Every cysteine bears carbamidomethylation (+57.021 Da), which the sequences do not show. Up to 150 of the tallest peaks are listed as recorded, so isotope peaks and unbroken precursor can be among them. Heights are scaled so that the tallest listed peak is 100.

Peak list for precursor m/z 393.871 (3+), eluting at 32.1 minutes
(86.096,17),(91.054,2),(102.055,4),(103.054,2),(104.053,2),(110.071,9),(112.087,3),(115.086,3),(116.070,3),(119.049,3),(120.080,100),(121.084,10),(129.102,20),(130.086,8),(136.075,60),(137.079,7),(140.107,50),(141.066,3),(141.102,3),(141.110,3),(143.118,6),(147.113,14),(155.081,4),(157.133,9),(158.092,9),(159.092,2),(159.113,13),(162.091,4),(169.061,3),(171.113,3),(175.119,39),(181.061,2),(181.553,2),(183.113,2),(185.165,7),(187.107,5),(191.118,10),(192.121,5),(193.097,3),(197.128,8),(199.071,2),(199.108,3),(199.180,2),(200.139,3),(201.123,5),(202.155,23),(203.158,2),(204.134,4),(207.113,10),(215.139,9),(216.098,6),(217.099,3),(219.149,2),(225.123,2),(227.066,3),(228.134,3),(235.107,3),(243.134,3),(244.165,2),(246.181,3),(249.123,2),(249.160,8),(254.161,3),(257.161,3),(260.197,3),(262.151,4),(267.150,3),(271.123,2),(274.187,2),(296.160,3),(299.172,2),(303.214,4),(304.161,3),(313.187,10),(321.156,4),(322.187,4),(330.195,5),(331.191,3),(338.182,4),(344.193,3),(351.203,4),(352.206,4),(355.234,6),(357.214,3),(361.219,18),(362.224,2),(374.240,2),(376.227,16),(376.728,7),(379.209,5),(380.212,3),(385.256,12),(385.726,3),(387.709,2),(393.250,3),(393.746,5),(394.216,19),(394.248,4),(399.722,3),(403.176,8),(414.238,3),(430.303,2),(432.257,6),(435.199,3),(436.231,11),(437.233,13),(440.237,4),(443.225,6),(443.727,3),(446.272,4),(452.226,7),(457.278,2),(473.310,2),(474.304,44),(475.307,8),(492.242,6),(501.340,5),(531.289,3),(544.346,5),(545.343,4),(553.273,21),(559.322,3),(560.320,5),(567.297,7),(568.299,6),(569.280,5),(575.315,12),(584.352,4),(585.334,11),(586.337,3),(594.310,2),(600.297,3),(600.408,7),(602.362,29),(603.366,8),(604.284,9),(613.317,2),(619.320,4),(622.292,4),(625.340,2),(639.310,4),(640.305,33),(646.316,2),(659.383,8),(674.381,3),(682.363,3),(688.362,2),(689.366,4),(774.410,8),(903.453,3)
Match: YLEDGGLERK - very strong
Modifications: none
Intensity explained: 23%
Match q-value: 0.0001
Precursor neutral mass: 1178.591 Da
Residues the ladder does not order: Y1-L2, G6-L7
Ion assignments:
- immonium L/I, 86.096
- immonium E, 102.055
- immonium R-17, 112.087
- y1-18, 129.102
- y1-17, 130.086
- immonium Y, 136.075
- immonium Y 13C, 137.079
- y1, 147.113
- internal-GGL, 228.134
- a2, 249.160
- y2, 303.214
- y6^2, 330.195
- y7^2, 387.709
- y3, 432.257
- y8-18^2, 443.225
- y8-18^2 13C, 443.727
- y8^2, 452.226
- y5-18, 584.352
- y5-17, 585.334
- y5-17 13C, 586.337
- y5, 602.362
- y5 13C, 603.366
- y6, 659.383
- y7, 774.410
- y8, 903.453

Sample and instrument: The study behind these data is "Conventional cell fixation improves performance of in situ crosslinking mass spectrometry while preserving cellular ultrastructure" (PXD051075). The study's record names Escherichia coli and Homo sapiens. Sample conditions: strain: A549; material: cells; treatment: no fixation; dose: 1 mM labeling reagent; time: 30 min labeling; medium: Ham's F-12K with 10% FBS. The proteins had been digested by trypsin. Measured on Orbitrap Eclipse (HCD).